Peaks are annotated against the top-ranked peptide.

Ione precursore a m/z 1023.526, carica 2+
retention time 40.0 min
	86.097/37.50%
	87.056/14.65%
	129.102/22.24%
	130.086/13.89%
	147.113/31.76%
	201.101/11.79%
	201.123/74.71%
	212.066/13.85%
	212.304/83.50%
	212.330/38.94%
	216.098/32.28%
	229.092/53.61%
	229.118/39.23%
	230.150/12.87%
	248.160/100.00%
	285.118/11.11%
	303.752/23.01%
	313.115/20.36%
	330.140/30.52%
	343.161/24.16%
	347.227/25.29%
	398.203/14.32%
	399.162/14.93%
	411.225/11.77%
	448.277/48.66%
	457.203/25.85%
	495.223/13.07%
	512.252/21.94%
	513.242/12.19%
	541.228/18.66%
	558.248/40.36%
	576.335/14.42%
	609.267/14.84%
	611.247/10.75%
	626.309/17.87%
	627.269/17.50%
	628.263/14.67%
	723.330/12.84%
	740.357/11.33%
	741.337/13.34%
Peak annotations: 147.113: y1 +K | 248.160: y2 +T | 347.227: y3 +V | 448.277: y4 +T | 576.335: y5 +Q | 229.118: b2 +DI | 343.161: b3 +N | 457.203: b4 +N | 558.248: b5 +T | 129.102: y1-H2O | 130.086: y1-NH3 | 230.150: y2-H2O | 541.228: b5-NH3 | 627.269: b6-H2O | 628.263: b6-NH3 | 740.357: b7-H2O | 741.337: b7-NH3 | 201.123: a2 | 216.098: internal-NT | 229.092: internal-NN | 330.140: internal-NNT | 86.097: imm. L/I | 87.056: imm. N
First choice: DINNTSLIAQGQSQQTVTK (prob. 0.99)
Theoretical neutral mass: 2045.0389 Da
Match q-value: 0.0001
Protein match: Exopolysaccharide export protein/domain GumC/Wzc1 (GumC) (R53137_KAKDMLNK_00104, A0ABN9YNG7)
Organism: Fructobacillus tropaeoli
Measured neutral mass: 2045.037 Da

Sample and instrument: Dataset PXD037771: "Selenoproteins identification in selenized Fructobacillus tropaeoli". Sample species: Fructobacillus tropaeoli. The study examines how the lactic acid bacterium Fructobacillus tropaeoli CRL 2034 makes selenoproteins. Cells were grown with 0 or 5 ppm selenium, and their cell-free extracts were separated by size-exclusion chromatography with selenium detection by ICP-MS. The main selenium peak was then digested and analysed by shotgun proteomics. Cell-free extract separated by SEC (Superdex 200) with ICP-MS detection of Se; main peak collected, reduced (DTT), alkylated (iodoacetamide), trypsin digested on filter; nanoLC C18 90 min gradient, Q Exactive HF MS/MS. Sample details: strain: CRL 2034; material: cell-free extract; medium: MRSf; time: 24 h growth; extract: size-exclusion chromatography selenium peak fraction, trypsin digest. For digestion, trypsin was used. The peptide ions were fragmented by HCD; the mass spectrometer was Q Exactive HF.